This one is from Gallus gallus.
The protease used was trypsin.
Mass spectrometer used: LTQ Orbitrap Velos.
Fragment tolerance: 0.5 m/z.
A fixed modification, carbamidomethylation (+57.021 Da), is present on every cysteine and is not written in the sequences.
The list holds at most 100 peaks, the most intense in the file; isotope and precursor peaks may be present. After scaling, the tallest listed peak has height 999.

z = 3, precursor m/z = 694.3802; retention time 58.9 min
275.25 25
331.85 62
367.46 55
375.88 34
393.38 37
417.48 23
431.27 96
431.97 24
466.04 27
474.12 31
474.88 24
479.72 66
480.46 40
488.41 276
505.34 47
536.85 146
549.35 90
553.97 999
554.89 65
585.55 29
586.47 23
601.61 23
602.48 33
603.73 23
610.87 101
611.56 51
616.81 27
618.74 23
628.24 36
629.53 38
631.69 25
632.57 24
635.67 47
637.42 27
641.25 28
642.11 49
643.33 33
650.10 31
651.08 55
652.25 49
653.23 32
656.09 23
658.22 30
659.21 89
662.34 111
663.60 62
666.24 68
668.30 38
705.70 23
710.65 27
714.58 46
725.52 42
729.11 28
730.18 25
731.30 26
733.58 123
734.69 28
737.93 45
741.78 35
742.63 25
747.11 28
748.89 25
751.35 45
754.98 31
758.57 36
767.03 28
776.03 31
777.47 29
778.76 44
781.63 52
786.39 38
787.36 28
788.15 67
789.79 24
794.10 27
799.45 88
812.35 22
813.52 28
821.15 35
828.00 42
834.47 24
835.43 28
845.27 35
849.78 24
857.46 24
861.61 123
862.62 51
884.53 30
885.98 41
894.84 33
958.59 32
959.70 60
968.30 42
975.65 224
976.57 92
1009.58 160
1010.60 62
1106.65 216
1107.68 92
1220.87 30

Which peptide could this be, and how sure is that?
RIHAALAQNPPIGSFDVFK (secure, 99%)

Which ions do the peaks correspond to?
393.38 -> y3; 431.27 -> b8^2+; 488.41 -> b9^2+; 505.34 -> y9^2+; 536.85 -> b10^2+; 549.35 -> b5; 553.97 -> y10^2+; 610.87 -> y11^2+; 637.42 -> y5-H2O; 662.34 -> b6; 733.58 -> b7; 734.69 -> b7 iso1; 799.45 -> y7; 861.61 -> b8; 862.62 -> b8 iso1; 975.65 -> b9; 976.57 -> b9 iso1; 1009.58 -> y9; 1010.60 -> y9 iso1; 1106.65 -> y10; 1107.68 -> y10 iso1

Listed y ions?
y3, y7, y9, y10 and y11.

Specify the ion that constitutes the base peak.
m/z 553.97 is labelled y10^2+, which refers to the last 10 residues (PPIGSFDVFK), charge 2+.

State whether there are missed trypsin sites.
1, on the C-terminal side of R1.